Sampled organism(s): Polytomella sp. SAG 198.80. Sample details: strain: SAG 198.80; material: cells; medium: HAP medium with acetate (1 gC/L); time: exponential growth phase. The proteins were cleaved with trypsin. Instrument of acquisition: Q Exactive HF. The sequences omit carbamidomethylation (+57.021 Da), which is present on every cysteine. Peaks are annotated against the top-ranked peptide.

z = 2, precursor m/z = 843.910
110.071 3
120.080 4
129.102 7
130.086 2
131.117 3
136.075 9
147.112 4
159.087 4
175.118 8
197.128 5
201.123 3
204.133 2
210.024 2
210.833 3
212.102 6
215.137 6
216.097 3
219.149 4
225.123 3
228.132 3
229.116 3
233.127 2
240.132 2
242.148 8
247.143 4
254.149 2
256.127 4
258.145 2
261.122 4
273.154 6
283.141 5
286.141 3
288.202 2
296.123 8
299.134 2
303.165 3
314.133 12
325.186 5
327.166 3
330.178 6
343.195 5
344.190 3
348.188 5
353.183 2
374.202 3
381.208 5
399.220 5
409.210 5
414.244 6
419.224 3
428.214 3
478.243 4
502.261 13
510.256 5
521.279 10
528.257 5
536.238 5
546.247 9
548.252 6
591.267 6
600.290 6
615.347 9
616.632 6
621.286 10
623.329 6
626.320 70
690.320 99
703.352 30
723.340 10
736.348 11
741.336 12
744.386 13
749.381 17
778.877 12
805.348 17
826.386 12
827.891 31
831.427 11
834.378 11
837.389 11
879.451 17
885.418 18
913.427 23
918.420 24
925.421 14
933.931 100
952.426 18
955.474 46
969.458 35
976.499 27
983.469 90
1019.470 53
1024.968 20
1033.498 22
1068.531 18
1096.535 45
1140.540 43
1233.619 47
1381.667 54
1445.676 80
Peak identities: 175.118 y1 +R, 478.243 y4 +M(ox)VG, 690.320 y6 +PD, 805.348 y7 +D, 918.420 y8 +L, 1019.470 y9 +T, 1233.619 y11 +TI, 1445.676 y13 +PD, 723.340 y13^2, 242.148 b2 +LQ, 414.244 y4-64, 626.320 y6-64, 955.474 y9-64, 778.877 y14-17^2, 225.123 b2-17, 296.123 int PDT-18, 314.133 int PDT
Putative peptide: LQPDTITLDPDM(ox)VGR, probability 0.98
Mods: oxidation on M12
Molecular formula: C71H119N19O26S
Monoisotopic mass: 1685.8294 Da
Intensity explained: 34%
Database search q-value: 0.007
Precursor neutral mass: 1685.805 Da
Order not shown by the fragments: L1-Q2, P3-D4, T5-I6, P10-D11, M12-G14